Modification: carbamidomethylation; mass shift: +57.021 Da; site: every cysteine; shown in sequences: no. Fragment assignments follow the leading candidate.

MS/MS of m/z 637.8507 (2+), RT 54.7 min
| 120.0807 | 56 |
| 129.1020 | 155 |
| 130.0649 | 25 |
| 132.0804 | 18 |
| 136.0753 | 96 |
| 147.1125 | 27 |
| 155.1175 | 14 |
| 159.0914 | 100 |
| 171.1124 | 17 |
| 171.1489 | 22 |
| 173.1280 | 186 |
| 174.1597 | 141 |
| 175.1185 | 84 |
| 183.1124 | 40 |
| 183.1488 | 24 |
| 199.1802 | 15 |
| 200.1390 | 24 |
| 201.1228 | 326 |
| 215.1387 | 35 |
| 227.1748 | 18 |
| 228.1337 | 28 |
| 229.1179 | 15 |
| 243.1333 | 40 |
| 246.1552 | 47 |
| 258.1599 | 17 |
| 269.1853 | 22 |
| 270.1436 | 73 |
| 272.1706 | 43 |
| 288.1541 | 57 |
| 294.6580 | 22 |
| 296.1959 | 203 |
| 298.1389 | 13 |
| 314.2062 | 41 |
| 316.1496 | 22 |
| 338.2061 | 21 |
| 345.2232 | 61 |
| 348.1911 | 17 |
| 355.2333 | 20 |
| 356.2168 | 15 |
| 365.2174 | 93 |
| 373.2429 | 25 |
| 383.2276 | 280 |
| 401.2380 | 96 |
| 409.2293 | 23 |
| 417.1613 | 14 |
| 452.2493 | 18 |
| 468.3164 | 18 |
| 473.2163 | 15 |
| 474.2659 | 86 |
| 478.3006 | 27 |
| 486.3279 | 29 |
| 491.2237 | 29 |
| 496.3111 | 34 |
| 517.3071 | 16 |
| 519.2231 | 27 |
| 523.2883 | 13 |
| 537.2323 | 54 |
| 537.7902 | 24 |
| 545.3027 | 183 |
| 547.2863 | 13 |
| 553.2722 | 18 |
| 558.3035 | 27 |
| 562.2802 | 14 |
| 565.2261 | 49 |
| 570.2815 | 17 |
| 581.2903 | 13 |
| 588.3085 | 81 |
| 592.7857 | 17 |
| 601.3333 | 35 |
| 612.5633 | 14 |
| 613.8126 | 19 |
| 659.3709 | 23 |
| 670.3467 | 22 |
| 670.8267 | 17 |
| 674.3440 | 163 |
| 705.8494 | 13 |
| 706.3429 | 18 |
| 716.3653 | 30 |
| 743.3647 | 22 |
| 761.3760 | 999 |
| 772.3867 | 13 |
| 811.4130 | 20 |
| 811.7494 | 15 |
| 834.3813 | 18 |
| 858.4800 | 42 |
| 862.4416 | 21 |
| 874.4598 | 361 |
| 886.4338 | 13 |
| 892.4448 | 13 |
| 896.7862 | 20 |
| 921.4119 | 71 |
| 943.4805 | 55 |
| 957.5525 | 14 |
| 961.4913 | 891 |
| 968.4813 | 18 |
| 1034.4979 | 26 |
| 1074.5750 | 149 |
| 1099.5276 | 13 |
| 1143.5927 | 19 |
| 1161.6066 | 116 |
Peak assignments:
mz,ion
175.1185,y1 +R
246.1552,y2 +A
345.2232,y3 +V
474.2659,y4 +E
545.3027,y5 +A
674.3440,y6 +E
761.3760,y7 +S
874.4598,y8 +I
961.4913,y9 +S
1074.5750,y10 +I
537.7902,y10^2+
1161.6066,y11 +S
201.1228,b2 +LS
314.2062,b3 +I
401.2380,b4 +S
743.3647,y7-H2O
943.4805,y9-H2O
1143.5927,y11-H2O
183.1124,b2-H2O
296.1959,b3-H2O
383.2276,b4-H2O
496.3111,b5-H2O
173.1280,a2
373.2429,a4
171.1124,int. VA
229.1179,int. EV
270.1436,int. SIS-H2O
288.1541,int. SIS
417.1613,int. SEAE
Possible sequences:
- LSISISEAEVAR (very high)
Mods: none | Precursor error: -0.7 ppm | Intensity explained: 68% | Cleavages seen: 11 of 11 | Source protein: Cytochrome b-c1 complex reductase subunit, mitochondrial (COR1, A0A1D8PP59) | Residues: 338-349 | Organism: Candida albicans | Precursor neutral mass: 1273.687 Da | Stretches of unproven order: none

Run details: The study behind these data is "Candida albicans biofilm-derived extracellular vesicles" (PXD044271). The origin of the sample is Candida albicans. Biofilm EVs (20 µg protein) lysed in SDS with sonication, TCA precipitated, SP3 bead cleanup, DTT/IAA, Trypsin/Lys-C digestion; nanoLC (PepMap C18) coupled to Q Exactive, data-dependent MS/MS, Mascot search against Swiss-Prot Fungi. Experimental condition: strain: SC5314; material: biofilm-derived extracellular vesicles; medium: RPMI 1640 with HEPES; time: 48 h biofilm growth. Proteolysis was carried out with trypsin. Data were collected on Q Exactive HF.